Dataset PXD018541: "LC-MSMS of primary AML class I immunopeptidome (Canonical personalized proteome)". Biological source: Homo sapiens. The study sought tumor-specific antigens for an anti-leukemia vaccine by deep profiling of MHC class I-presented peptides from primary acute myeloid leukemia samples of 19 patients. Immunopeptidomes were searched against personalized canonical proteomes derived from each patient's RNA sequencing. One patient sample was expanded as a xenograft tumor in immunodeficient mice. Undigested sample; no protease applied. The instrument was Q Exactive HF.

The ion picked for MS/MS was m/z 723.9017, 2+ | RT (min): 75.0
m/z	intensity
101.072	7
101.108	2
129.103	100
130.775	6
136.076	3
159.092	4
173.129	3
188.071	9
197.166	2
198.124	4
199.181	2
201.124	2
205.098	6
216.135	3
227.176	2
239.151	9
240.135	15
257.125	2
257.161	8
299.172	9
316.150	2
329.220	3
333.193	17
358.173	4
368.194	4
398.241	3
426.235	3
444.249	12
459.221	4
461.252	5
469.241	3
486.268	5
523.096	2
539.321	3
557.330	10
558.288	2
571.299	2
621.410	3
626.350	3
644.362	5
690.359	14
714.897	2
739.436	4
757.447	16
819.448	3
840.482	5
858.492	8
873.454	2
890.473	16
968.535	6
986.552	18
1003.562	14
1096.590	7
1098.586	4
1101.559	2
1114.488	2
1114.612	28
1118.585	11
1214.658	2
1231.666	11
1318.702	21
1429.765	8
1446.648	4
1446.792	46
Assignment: KSLDLSITQQKW 99%
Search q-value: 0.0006 | Protein match: Protein TESPA1 (TESPA1, A2RU30) | Species: Homo sapiens | Neutral mass: 1445.789 Da | Residues the ladder does not order: none
Fragment ions: 101.072 Imm-Q | 101.108 a1 | 159.092 Imm-W | 173.129 internal-SL-CO | 198.124 b2-H2O | 201.124 internal-SL | 205.098 y1 | 216.135 b2 | 257.125 internal-QQ | 257.161 internal-QK | 316.150 internal-SLD | 329.220 b3 | 333.193 y2 | 358.173 internal-TQQ | 426.235 b4-H2O | 444.249 b4 | 461.252 y3 | 486.268 internal-TQQK | 539.321 b5-H2O | 557.330 b5 | 571.299 y4-H2O | 626.350 b6-H2O | 644.362 b6 | 690.359 y5 | 714.897 parent-H2O++ | 739.436 b7-H2O | 757.447 b7 | 840.482 b8-H2O | 858.492 b8 | 873.454 y7-NH3 | 890.473 y7 | 968.535 b9-H2O | 986.552 b9 | 1003.562 y8 | 1101.559 y9-NH3 | 1114.612 b10 | 1118.585 y9 | 1231.666 y10 | 1318.702 y11 | 1446.792 parent